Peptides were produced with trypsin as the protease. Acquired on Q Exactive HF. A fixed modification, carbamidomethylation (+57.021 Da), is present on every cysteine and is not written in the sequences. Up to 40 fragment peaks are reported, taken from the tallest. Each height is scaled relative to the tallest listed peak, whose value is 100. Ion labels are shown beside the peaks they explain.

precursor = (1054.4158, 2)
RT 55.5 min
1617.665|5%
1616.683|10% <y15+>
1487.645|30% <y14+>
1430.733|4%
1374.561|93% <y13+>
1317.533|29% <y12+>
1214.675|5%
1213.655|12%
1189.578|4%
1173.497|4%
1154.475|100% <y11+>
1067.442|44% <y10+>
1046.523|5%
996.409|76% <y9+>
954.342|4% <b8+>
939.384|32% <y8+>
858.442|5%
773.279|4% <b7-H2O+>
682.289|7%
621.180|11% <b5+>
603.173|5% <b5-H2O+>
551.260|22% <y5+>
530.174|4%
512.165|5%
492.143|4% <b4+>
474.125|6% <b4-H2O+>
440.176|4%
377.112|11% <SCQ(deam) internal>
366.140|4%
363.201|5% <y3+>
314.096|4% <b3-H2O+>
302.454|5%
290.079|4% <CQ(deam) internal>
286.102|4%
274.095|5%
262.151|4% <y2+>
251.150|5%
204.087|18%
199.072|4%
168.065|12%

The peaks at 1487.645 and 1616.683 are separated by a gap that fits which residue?
The step is 129.038; glutamine (Q) with deamidation has residue mass 129.043 and matches it.

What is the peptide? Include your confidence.
EDSCQ(deam)LGYSAGPCMGMTSR (firm, 99%)

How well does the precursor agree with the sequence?
That is an error of +2.6 ppm, since the calculated m/z is 1054.4130.

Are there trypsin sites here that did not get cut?
Zero.

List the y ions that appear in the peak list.
y2, y3, y5, y8, y9, y10, y11, y12, y13, y14 and y15.